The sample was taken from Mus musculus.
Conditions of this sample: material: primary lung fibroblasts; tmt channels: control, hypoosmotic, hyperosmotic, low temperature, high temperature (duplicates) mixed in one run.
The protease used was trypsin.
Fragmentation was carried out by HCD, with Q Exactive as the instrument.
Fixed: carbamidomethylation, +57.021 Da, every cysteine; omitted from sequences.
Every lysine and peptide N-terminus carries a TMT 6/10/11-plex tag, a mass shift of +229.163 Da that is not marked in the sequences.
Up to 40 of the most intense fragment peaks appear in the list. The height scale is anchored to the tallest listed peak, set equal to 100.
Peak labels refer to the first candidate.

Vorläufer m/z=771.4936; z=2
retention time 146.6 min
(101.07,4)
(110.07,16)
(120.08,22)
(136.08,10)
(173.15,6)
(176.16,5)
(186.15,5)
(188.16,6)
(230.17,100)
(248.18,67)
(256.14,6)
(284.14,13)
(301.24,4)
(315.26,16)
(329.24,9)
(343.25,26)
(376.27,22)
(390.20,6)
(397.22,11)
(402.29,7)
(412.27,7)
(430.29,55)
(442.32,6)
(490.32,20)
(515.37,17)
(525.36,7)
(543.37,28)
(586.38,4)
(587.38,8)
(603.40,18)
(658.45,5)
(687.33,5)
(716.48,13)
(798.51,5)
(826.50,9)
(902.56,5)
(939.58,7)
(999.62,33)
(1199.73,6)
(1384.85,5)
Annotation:
y1	376.27
y2	490.32
y3	603.40
y4	716.48
y5	902.56
y6	999.62
y8	1199.73
b1	343.25
b2	430.29
b3	543.37
b5	826.50
b6	939.58
y3-NH3	586.38
b2-H2O	412.27
b3-H2O	525.36
a1	315.26
a2	402.29
a3	515.37
a5	798.51
PW-CO internal	256.14
PW internal	284.14
LPW internal	397.22
tag ion	230.17
Candidate: LSLPWLLNK, probability 0.99
Modifications: only the fixed ones
Molecular formula: C69[13C]8H126N14[15N]2O16
Error: -1.3 ppm
Cleavages seen: 8 of 8
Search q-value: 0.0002
Protein match: Plexin-A1 (Plxna1, P70206)
Protein's organism: Mus musculus
Precursor neutral mass: 1540.973 Da